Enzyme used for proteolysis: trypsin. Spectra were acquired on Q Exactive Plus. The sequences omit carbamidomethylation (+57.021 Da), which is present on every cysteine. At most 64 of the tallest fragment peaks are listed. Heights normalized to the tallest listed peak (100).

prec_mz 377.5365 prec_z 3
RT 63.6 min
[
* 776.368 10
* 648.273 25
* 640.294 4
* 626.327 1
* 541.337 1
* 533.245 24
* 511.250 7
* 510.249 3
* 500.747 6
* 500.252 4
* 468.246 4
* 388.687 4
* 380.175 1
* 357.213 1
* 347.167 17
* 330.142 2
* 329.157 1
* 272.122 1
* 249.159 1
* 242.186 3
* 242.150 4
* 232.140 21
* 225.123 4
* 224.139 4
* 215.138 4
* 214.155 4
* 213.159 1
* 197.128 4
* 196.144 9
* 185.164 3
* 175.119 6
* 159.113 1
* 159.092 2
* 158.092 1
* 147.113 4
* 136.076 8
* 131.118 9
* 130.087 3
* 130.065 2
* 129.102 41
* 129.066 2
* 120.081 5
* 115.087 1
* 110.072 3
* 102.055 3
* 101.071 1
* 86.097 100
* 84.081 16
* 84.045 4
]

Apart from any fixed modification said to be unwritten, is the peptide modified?
Yes. To report: deamidation on N7.

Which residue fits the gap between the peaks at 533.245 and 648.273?
The step is 115.028; aspartate (D) has residue mass 115.027 and matches it.

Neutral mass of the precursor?
The calculation (m/z − 1.00728) × 3 returns 1129.588 Da.

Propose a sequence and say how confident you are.
IQLKDWN[Deamidated]GR
Posterior probability: 99%

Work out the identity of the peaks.
84.045 is Q-NH3 immonium | 84.081 is K-NH3 immonium | 86.097 is L/I immonium | 101.071 is Q immonium | 158.092 is y1-NH3+ | 159.092 is W immonium | 175.119 is y1+ | 214.155 is a2+ | 224.139 is b2-H2O+ | 225.123 is b2-NH3+ | 232.140 is y2+ | 242.150 is b2+ | 242.186 is internal LK | 329.157 is y3-H2O+ | 330.142 is y3-NH3+ | 347.167 is y3+ | 357.213 is internal LKD | 380.175 is y6-NH3++ | 388.687 is y6++ | 500.252 is y8-H2O++ | 500.747 is y8-NH3++ | 533.245 is y4+ | 648.273 is y5+ | 776.368 is y6+

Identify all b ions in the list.
b2.